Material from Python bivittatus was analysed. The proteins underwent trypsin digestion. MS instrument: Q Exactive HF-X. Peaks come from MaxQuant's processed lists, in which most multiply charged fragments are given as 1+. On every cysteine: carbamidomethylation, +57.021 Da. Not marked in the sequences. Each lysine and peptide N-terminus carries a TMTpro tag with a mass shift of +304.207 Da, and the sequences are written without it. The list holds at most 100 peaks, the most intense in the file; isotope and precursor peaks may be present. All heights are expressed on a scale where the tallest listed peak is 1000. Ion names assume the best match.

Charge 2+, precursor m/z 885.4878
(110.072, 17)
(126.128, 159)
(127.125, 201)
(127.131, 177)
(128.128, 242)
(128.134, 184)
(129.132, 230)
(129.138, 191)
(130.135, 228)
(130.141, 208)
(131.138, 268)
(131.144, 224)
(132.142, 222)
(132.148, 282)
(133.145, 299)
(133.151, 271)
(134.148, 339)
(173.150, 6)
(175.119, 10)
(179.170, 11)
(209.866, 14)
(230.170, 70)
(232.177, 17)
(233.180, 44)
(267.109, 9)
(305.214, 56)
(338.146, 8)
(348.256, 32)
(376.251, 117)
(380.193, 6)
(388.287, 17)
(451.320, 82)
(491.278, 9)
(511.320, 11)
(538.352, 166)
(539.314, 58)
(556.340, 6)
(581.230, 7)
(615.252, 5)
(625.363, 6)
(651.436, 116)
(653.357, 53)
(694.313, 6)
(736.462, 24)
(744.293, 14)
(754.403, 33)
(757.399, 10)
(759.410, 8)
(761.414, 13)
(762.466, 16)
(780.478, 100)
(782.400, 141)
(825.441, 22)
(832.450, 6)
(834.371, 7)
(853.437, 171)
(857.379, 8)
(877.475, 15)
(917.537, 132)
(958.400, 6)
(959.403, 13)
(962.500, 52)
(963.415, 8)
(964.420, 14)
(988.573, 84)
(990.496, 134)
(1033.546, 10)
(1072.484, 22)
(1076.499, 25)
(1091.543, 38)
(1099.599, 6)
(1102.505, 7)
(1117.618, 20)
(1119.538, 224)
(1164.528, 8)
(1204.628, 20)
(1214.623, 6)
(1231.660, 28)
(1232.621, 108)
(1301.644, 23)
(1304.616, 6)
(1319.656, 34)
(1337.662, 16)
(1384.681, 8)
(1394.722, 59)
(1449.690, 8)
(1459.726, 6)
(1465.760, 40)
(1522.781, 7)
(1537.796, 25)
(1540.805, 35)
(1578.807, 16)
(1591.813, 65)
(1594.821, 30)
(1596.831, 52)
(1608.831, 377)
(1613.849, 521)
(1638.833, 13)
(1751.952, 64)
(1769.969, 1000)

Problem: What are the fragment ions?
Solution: 451.320 y1 +K, 538.352 y2 +S, 651.436 y3 +I, 780.478 y4 +E, 917.537 y5 +H, 988.573 y6 +A, 1117.618 y7 +E, 1231.660 y8 +N, 1394.722 y9 +Y, 376.251 b1 +A, 539.314 b2 +Y, 653.357 b3 +N, 782.400 b4 +E, 853.437 b5 +A, 990.496 b6 +H, 1119.538 b7 +E, 1232.621 b8 +I, 1319.656 b9 +S, 762.466 y4-H2O, 1099.599 y7-H2O, 1102.505 b7-NH3, 1301.644 b9-H2O, 348.256 a1, 511.320 a2, 625.363 a3, 754.403 a4, 825.441 a5, 962.500 a6, 1091.543 a7, 1204.628 a8, 1769.969 parent, 267.109 internal HE, 338.146 internal EAH, 380.193 internal HEI, 110.072 Imm-H, 305.214 intact tag, 126.128 reporter ion, 127.125 reporter ion, 127.131 reporter ion, 128.128 reporter ion, 128.134 reporter ion, 129.132 reporter ion, 129.138 reporter ion, 130.135 reporter ion, 130.141 reporter ion, 131.138 reporter ion, 131.144 reporter ion, 132.142 reporter ion, 132.148 reporter ion, 133.145 reporter ion, 133.151 reporter ion, 134.148 reporter ion

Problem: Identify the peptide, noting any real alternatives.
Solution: AYNEAHEISK (prob. 0.99)

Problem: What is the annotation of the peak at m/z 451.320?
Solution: m/z 451.320: y1, the last residue (K), charge 1+.

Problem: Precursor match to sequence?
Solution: The calculated m/z comes out at 885.4875, for an error of +0.3 ppm.

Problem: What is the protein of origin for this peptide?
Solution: 14-3-3 protein gamma (YWHAG, A0A9F2NBI3), residues 153 to 162.

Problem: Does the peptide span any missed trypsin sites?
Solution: No missed sites.